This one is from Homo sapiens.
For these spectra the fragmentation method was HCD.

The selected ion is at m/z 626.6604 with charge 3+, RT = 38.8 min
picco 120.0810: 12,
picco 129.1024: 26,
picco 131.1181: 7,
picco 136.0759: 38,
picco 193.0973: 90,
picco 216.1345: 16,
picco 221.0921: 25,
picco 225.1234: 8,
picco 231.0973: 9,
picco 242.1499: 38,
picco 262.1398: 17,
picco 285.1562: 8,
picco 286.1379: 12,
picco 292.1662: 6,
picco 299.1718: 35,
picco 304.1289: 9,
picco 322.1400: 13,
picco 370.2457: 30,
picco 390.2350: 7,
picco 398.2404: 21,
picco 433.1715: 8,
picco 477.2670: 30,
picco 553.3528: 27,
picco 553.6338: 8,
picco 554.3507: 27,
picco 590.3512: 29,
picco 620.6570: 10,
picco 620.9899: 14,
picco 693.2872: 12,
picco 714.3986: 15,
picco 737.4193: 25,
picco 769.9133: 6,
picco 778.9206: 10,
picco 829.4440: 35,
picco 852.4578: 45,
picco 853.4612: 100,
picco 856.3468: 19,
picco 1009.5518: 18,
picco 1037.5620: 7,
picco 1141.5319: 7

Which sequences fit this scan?
GYTEYKVTAQFISKKD, 0.99

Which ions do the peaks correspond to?
262.1398 → y2
390.2350 → y3
477.2670 → y4
590.3512 → y5
737.4193 → y6
1037.5620 → y9
714.3986 → y12^2
778.9206 → y13^2
829.4440 → y14^2
221.0921 → b2
322.1400 → b3
769.9133 → y13-18^2
304.1289 → b3-18
433.1715 → b4-18
193.0973 → a2
620.6570 → prec-18^3
620.9899 → prec-17^3
216.1345 → int(SK)
231.0973 → int(TE)
292.1662 → int(YK)
120.0810 → imm(F)
136.0759 → imm(Y)

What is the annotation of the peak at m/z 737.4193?
You are looking at y6 at m/z 737.4193, which corresponds to the last 6 residues (FISKKD), charge 1+.

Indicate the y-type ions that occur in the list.
y2, y3, y4, y5, y6, y9, y12, y13 and y14.

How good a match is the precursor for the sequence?
A theoretical m/z of 626.6596 puts the error at +1.2 ppm.

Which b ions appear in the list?
b2 and b3.